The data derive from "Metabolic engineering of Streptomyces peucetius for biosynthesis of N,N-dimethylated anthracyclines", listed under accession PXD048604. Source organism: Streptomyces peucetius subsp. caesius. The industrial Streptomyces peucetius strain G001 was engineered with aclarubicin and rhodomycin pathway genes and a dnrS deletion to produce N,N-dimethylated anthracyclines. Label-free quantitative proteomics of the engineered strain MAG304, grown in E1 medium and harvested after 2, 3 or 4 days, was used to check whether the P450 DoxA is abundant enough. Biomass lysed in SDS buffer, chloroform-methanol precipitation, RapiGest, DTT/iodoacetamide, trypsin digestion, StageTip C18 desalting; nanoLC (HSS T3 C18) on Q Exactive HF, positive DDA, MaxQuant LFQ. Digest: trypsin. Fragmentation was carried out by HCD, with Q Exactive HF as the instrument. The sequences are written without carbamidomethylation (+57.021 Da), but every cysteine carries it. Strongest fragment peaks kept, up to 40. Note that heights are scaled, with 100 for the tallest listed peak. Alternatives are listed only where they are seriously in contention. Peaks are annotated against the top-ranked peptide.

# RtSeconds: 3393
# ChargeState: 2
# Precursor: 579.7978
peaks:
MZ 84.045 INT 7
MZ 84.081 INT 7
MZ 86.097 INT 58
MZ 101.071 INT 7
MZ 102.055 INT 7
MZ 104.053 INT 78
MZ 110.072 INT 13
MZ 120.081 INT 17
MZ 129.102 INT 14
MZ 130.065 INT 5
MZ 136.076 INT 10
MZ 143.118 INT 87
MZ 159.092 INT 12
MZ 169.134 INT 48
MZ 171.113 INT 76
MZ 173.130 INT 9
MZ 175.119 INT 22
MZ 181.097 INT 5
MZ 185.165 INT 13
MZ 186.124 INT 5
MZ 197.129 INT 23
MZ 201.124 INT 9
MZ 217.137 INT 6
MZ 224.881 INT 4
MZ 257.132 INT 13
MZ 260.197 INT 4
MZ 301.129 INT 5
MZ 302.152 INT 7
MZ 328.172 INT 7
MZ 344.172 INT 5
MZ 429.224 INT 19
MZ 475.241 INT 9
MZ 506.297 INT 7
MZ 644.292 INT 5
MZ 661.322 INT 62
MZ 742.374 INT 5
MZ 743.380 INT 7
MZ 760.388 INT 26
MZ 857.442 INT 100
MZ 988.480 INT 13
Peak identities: 175.12 [y(1)]; 475.24 [y(3)]; 661.32 [y(4)]; 760.39 [y(5)]; 857.44 [y(6)]; 429.22 [y(6)++]; 988.48 [y(7)]; 171.11 [b(2)]; 302.15 [b(3)]; 344.17 [y(2)-NH3]; 644.29 [y(4)-NH3]; 143.12 [a(2)]; 169.13 [internal PV-CO]; 197.13 [internal PV]; 301.13 [internal WN]; 104.05 [imm(M)]; 159.09 [imm(W)]
Shortlist:
1. AVMPVWNWR | high, 99%
Modifications: none
Formula: C55H79N15O11S
Monoisotopic mass: 1157.5804 Da
Matched intensity: 72%
Bond coverage: 6 of 8
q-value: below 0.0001
Measured neutral mass: 1157.581 Da